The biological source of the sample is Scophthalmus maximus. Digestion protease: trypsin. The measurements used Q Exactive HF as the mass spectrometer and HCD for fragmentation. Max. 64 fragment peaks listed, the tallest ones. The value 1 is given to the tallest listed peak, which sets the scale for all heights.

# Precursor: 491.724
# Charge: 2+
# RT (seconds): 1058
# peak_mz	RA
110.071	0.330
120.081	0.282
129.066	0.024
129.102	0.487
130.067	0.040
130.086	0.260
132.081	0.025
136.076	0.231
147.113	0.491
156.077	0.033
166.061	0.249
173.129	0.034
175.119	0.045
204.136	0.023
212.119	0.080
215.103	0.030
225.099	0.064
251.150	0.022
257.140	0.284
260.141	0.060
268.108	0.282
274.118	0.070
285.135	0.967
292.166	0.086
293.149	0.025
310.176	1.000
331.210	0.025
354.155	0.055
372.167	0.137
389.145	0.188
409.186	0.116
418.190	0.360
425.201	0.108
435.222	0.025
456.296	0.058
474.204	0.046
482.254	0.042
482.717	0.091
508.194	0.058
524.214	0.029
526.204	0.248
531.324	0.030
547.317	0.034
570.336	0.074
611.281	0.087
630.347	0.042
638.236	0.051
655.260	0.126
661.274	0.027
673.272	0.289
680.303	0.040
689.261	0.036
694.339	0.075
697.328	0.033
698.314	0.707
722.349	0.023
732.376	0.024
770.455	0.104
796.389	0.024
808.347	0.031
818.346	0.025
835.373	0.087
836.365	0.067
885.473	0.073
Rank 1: FHSWDYK [99%]
PTMs: none | Elemental formula: C48H59N11O12 | Share of listed intensity explained: 79% | Bond coverage: 6 of 6 | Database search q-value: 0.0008 | Observed mass: 981.433 Da | Order not fixed by the main ion series: none
What each peak is:
ion	m/z
imm(H)	110.071
imm(F)	120.081
y1-H2O	129.102
y1-NH3	130.086
imm(Y)	136.076
y1	147.113
int(HS)	225.099
a2	257.140
int(SW)	274.118
b2	285.135
y2-H2O	292.166
y2-NH3	293.149
y2	310.176
b3-H2O	354.155
b3	372.167
int(SWD)	389.145
y6-H2O(2+)	409.186
y6(2+)	418.190
y3	425.201
precursor-H2O(2+)	482.717
int(HSWD)	526.204
y4	611.281
b5-H2O	655.260
b5	673.272
y5-H2O	680.303
y5	698.314
y6-NH3	818.346
y6	835.373